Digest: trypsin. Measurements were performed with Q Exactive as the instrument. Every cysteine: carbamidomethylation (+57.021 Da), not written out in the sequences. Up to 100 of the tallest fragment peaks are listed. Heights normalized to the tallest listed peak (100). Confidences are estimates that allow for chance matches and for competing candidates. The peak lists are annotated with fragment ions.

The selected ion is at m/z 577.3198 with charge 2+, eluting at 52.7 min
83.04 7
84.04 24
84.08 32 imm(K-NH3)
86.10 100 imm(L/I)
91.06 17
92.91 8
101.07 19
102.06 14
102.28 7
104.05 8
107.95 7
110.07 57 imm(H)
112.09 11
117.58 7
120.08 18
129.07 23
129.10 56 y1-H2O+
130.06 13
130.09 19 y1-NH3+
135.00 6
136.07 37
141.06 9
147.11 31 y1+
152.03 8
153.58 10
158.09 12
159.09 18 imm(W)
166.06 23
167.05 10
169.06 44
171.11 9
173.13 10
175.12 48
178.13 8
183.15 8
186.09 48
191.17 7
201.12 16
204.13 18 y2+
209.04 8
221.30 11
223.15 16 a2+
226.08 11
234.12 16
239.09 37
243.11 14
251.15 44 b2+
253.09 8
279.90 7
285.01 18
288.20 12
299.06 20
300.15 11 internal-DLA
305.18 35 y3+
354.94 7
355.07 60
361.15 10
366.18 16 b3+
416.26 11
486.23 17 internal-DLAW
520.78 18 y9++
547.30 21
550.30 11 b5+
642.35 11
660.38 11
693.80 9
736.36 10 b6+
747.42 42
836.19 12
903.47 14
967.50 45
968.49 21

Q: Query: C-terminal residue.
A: Lysine (K)

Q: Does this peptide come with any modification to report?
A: Modifications to report: none.

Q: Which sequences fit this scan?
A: {"LHDLAWITGK": 0.99}
Probable second peptide in the scan: GQGYSLMQLR (2+), giving 175.12 (y1+); 186.09 (b2+); 243.11 (b3+); 288.20 (y2+); 416.26 (y3+); 547.30 (y4+); 660.38 (y5+); 747.42 (y6+); 967.50 (y8+)